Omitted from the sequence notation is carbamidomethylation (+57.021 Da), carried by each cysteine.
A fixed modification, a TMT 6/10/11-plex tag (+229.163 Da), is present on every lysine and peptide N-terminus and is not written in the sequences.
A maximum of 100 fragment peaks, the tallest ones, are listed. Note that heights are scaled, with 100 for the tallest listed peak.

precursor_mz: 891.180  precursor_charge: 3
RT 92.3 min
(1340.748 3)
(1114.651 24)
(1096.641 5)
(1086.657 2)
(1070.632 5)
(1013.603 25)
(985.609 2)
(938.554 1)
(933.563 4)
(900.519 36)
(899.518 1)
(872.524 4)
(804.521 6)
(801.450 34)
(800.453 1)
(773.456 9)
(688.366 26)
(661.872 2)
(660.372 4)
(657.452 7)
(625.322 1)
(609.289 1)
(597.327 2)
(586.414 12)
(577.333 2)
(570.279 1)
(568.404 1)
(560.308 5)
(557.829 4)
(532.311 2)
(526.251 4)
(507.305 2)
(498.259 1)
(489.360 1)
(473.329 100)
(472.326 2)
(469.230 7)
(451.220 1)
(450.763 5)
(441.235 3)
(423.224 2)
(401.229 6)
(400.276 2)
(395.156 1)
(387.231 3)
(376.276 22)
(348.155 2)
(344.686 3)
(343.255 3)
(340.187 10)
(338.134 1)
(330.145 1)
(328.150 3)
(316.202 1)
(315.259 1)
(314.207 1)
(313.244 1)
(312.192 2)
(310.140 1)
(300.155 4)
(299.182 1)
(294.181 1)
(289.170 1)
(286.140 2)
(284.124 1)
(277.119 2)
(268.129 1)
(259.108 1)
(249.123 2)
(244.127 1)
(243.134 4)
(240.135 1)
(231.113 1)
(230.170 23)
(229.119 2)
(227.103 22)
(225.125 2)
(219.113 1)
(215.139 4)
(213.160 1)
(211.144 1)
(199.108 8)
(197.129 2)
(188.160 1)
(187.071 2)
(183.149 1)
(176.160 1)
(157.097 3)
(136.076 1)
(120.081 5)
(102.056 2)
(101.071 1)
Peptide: LGCQIVLTPELEGVEFALPK
Probability: 0.99
Calculated mass: 2670.5072 Da | Order taken from the database: P9-E10, L11-V14
Marked peaks: 473.329: y2, 900.519: b6, 801.450: b5, 688.366: b4, 1013.603: b7, 1114.651: b8, 230.170: whole tag, 227.103: int PE, 376.276: y1, 586.414: y3, 340.187: int PEL, 773.456: a5, 199.108: int TP, 657.452: y4, 469.230: int PELE, 804.521: y5, 560.308: b3, 1096.641: b8-H2O, 120.081: F immonium, 526.251: int PELEG, 300.155: int LEG, 243.134: int EL, 660.372: a4, 872.524: a6, 933.563: y6, 215.139: int LT, 441.235: int LTPE, 343.255: b1, 328.150: int TPE, 1340.748: b10, 157.097: int GV, 277.119: int EF, 1086.657: a8, 102.056: E immonium, 187.071: int EG, 400.276: b2, 229.119: int VE, 197.129: int LT-H2O, 249.123: int EF-CO, 985.609: a7, 286.140: int EGV, 348.155: int EFA, 225.125: int EL-H2O, 532.311: a3, 312.192: int LTP, 219.113: int FA, 315.259: a1, 211.144: int LP, 568.404: y3-H2O, 314.207: int VLT, 183.149: int LP-CO, 310.140: int TPE-H2O, 268.129: int EGV-H2O, 259.108: int EF-H2O, 330.145: int EFA-H2O, 625.322: int PELEGV, 101.071: Q immonium, 294.181: int LTP-H2O, 213.160: int IV

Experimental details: The sample comes from Mus musculus. Experimental condition: material: skeletal muscle. The digestion used trypsin. These spectra were measured on Q Exactive HF.